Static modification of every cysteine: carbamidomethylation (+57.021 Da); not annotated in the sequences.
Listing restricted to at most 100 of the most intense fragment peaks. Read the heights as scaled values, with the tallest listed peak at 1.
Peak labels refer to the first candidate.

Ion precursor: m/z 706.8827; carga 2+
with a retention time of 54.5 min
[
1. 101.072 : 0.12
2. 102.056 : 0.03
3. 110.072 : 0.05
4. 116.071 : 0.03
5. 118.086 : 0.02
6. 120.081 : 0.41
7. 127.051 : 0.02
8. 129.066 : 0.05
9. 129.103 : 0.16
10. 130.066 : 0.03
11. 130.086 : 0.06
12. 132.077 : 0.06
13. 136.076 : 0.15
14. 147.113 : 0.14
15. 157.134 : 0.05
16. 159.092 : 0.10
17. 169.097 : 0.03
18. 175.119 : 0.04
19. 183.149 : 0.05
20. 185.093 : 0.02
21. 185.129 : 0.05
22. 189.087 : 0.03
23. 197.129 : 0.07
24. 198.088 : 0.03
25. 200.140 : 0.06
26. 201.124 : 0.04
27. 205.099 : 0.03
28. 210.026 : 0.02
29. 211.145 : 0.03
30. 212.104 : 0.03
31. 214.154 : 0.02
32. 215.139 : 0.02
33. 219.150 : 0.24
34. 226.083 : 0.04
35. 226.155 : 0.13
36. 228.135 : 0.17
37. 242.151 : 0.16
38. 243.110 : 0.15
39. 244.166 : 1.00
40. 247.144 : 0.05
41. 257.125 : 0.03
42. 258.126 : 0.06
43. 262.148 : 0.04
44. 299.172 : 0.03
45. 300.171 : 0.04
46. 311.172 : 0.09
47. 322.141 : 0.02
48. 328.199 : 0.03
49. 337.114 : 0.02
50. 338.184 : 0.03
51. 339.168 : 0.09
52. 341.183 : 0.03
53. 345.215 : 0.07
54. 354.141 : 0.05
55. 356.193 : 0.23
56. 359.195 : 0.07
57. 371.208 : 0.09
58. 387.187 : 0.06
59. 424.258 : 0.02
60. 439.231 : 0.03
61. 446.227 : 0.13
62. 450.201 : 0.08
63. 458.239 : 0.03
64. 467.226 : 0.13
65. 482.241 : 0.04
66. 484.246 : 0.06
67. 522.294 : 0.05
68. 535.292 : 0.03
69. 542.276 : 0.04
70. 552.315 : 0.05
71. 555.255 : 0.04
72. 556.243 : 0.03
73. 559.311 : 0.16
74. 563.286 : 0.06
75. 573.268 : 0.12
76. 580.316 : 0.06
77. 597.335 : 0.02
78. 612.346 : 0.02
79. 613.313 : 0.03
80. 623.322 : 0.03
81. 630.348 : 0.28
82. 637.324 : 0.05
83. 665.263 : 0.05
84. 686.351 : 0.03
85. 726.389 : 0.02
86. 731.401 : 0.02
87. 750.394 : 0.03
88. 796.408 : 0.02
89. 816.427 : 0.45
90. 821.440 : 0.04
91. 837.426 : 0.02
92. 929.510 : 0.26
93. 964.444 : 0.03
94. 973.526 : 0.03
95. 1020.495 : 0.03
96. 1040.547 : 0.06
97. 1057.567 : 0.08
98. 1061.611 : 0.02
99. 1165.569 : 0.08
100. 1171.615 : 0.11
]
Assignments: a2 = 101.072; b2 = 129.066; y1-18 = 129.103; y1-17 = 130.086; y1 = 147.113; int. AL-28 = 157.134; immonium W = 159.092; int. AL = 185.129; int. LN-28 = 200.140; int. LS = 201.124; a3 = 214.154; y2-18 = 226.155; int. LN = 228.135; b3 = 242.151; int. NQ = 243.110; y2 = 244.166; int. WA = 258.126; int. ALN = 299.172; int. LW = 300.171; a4 = 328.199; b4-18 = 338.184; b4-17 = 339.168; y3-18 = 341.183; b4 = 356.193; y3 = 359.195; int. LWA = 371.208; int. ALSD = 387.187; y4 = 446.227; int. WALS = 458.239; b5-17 = 467.226; int. NQLW = 542.276; y5 = 559.311; b6-17 = 580.316; b6 = 597.335; y6 = 630.348; y7 = 816.427; b8-17 = 837.426; y8 = 929.510; y9-17 = 1040.547; y9 = 1057.567; y10 = 1171.615
Interpretation: GALNQLWALSDPK
Estimated probability: 99%
PTMs: none
Precursor error: +3.5 ppm
Explained intensity: 63%
Bond coverage: 11 of 12
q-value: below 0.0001
Observed mass: 1411.751 Da
Residues whose order the peaks leave open: G1-A2

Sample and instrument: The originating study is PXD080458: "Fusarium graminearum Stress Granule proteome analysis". The sample was sourced from Fusarium graminearum. Recorded for this sample: extract: stress granule-enriched fraction. Enzyme used for proteolysis: trypsin. MS/MS acquired on Q Exactive.